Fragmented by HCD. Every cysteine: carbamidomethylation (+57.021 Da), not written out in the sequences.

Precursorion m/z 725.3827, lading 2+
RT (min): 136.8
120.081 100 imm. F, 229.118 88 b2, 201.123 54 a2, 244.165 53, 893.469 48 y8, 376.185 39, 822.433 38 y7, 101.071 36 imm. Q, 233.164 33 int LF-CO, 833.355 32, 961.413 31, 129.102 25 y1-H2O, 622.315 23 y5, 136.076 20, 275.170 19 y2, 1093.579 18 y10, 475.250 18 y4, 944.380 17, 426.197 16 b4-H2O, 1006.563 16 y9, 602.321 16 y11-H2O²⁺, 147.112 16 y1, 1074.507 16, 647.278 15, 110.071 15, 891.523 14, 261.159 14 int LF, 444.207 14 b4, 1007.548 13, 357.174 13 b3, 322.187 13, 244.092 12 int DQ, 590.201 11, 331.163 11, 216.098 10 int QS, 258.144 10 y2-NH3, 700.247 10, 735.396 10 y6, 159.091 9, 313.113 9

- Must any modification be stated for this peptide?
  No.

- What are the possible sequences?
  LDQSLASLFAEQK - 99%
Likely interfering peptide: DLFIQWCQDPK (2+), giving y2 244.165; b3 376.185; y5 647.278; y6 833.355; y7 961.413